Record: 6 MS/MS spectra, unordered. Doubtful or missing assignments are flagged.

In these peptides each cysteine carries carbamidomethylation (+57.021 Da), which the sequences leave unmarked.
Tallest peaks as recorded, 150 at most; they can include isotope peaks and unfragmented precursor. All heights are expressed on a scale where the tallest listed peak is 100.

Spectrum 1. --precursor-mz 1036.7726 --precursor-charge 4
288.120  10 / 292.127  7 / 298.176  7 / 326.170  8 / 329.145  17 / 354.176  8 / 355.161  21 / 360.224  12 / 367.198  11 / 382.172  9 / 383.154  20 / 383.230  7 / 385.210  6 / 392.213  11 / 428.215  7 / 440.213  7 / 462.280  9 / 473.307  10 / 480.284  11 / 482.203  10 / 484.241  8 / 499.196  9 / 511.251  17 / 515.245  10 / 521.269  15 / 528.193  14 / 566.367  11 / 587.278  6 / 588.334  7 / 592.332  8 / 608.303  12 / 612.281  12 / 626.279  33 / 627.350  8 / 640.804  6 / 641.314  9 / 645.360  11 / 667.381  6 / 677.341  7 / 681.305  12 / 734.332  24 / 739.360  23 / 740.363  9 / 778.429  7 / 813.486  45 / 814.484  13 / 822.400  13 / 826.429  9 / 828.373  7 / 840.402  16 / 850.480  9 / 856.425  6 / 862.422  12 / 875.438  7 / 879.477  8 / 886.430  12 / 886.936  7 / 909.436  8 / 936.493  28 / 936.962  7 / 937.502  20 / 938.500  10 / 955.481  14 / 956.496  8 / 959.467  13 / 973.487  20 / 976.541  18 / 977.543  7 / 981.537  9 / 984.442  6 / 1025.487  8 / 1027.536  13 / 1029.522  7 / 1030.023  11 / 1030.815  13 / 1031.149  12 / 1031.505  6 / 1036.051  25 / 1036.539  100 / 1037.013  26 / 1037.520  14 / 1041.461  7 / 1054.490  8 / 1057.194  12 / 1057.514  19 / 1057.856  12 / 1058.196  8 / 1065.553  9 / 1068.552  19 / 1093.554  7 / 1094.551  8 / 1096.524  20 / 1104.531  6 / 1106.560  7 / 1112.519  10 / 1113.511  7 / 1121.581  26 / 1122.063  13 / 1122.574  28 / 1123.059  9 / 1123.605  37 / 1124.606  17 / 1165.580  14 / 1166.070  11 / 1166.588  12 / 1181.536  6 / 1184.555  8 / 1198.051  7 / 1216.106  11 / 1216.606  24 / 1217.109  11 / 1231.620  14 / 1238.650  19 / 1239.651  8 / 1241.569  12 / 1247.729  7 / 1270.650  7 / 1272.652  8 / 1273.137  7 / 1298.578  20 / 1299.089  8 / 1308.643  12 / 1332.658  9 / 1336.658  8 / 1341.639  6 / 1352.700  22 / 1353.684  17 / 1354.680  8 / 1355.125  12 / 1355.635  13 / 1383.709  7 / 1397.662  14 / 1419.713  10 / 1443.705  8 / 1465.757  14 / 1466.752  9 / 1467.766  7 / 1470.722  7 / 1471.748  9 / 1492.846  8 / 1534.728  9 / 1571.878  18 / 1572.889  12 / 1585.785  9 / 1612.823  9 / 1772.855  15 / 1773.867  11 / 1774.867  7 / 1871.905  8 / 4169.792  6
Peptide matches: unidentified

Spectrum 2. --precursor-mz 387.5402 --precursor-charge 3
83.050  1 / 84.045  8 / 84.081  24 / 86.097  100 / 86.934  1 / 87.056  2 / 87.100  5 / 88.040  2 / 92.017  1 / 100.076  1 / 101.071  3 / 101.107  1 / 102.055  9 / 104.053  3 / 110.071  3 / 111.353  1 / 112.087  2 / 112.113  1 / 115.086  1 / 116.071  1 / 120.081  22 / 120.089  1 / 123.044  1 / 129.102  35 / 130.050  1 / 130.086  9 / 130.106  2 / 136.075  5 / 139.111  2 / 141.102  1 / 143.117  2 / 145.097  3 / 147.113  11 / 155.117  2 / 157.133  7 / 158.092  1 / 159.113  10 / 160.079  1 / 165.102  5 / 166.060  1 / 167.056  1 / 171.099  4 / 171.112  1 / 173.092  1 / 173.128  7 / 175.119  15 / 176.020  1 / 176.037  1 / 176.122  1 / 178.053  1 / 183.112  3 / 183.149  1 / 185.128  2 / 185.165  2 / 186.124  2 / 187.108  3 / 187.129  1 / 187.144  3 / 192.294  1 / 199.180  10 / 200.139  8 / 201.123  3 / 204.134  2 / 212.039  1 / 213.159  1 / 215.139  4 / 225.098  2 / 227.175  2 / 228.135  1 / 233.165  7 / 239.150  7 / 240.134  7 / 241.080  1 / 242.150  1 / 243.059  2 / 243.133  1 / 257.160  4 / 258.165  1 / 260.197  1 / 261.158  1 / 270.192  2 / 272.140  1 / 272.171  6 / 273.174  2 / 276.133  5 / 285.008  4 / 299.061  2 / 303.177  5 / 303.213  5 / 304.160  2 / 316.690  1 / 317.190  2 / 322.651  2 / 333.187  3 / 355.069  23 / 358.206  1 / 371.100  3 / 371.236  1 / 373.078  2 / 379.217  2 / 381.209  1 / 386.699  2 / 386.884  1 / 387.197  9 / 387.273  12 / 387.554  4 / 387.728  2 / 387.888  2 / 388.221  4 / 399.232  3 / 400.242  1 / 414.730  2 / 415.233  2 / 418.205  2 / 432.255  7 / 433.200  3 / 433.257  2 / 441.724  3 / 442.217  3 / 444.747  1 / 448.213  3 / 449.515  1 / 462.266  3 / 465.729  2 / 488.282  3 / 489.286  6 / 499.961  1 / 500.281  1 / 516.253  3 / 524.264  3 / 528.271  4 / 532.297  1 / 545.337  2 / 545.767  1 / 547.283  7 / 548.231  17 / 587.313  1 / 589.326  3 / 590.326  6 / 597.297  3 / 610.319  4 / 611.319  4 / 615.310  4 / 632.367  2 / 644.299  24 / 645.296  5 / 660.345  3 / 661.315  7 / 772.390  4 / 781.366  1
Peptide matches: {"IFQKPEDGAR": "75%"}
Matched peaks: 84.045 [immonium E-H2O]; 84.081 [immonium K-NH3]; 86.097 [immonium L/I]; 87.100 [immonium L/I iso1]; 88.040 [immonium D]; 101.071 [immonium Q]; 101.107 [immonium K]; 102.055 [immonium E]; 112.087 [immonium R-NH3]; 120.081 [immonium F]; 158.092 [y1-NH3]; 175.119 [y1]; 176.122 [y1 iso1]; 233.165 [a2]; 261.158 [b2]; 303.177 [y3]; 322.651 [y6++]; 418.205 [y4]; 441.724 [y8-H2O++]; 442.217 [y8-NH3++]; 500.281 [b4-NH3]; 524.264 [y9++]; 644.299 [y6]; 772.390 [y7]

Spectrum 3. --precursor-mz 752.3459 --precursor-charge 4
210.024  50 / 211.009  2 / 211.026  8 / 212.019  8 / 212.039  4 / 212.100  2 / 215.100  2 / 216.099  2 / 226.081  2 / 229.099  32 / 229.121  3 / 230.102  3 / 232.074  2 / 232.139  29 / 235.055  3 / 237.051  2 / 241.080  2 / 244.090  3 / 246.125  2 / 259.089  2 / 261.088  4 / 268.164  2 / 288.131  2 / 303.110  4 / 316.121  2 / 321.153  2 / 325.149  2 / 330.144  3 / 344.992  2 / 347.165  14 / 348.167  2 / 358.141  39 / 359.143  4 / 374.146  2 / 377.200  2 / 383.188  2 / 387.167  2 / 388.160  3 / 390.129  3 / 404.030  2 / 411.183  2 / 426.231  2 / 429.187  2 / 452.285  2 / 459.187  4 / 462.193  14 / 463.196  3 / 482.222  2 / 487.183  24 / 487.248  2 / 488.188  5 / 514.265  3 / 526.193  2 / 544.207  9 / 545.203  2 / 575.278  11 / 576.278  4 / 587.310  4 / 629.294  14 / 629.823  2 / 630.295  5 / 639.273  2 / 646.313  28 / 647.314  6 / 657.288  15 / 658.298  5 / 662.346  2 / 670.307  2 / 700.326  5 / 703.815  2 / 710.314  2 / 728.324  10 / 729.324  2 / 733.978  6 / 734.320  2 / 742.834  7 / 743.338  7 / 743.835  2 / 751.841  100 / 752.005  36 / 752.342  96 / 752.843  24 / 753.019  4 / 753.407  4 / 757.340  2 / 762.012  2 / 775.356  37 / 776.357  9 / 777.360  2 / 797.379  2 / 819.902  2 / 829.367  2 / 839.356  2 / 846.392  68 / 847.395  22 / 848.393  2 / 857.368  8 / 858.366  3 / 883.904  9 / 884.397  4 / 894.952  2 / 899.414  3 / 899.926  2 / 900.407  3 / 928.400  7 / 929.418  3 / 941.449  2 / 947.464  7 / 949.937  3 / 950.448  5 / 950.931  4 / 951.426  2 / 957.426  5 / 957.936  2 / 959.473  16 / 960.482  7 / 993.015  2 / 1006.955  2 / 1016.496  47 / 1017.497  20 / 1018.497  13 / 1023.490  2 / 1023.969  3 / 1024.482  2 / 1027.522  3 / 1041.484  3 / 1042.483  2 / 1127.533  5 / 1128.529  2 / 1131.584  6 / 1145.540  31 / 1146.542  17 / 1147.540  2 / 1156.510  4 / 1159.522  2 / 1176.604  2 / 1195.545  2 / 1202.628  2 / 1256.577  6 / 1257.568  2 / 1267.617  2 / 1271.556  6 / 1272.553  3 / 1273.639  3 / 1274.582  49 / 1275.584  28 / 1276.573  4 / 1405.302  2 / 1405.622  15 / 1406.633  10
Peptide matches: unidentified

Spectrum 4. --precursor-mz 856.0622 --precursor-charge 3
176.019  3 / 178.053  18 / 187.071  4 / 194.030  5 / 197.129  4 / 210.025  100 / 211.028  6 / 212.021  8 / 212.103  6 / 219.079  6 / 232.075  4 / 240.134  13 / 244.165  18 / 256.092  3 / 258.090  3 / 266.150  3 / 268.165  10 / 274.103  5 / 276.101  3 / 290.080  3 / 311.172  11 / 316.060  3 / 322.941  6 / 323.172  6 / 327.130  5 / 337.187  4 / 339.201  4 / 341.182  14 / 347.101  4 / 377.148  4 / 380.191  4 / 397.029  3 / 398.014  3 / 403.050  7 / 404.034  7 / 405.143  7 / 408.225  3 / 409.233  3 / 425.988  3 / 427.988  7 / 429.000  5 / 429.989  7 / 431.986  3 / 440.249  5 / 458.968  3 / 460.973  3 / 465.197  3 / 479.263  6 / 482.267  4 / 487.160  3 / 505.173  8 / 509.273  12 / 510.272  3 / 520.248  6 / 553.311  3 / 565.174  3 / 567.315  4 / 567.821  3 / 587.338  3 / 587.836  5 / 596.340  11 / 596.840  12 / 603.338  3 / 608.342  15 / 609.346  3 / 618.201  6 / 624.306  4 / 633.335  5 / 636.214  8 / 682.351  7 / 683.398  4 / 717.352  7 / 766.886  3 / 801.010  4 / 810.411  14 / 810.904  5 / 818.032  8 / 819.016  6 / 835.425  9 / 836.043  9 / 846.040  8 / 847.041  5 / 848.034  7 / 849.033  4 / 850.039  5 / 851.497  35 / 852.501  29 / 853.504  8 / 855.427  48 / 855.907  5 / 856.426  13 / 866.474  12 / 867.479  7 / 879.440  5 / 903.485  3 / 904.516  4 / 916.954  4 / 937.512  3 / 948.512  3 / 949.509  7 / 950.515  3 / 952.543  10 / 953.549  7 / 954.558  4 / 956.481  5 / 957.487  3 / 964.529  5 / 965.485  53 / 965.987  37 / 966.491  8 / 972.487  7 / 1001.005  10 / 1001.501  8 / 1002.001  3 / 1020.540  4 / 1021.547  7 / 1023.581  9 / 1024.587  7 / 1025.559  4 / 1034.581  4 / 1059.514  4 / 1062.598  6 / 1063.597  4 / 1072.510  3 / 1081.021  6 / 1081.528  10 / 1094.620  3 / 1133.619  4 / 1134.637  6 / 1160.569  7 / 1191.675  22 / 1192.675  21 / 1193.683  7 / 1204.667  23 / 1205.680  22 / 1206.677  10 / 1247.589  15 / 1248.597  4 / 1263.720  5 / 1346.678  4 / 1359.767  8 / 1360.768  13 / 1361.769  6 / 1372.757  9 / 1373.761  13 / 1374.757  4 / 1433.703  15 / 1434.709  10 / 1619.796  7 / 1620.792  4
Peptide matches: unidentified

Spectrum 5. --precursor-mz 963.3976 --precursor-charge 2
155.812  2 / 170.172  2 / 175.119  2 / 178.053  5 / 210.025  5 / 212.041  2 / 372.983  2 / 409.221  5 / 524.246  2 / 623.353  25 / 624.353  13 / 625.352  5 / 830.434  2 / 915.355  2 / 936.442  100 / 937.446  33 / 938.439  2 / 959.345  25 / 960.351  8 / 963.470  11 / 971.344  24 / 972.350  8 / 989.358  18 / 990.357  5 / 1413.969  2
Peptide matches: no confident match

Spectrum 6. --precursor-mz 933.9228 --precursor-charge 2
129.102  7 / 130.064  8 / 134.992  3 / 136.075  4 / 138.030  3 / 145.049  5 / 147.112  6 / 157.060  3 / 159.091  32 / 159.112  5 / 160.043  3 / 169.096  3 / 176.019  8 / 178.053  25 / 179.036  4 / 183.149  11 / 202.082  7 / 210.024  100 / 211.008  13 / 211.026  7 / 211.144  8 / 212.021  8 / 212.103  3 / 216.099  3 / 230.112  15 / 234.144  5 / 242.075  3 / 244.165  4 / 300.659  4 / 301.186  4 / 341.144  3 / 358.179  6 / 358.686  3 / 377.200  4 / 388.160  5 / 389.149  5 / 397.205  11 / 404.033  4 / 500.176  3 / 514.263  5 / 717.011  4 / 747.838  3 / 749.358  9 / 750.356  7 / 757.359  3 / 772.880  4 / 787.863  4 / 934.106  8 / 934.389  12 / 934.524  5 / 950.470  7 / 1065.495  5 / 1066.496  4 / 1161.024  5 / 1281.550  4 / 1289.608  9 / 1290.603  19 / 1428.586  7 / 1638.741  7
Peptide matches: no reliable match

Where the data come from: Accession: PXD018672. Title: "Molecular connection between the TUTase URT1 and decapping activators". The biological material was derived from Arabidopsis thaliana. The proteins had been digested by trypsin.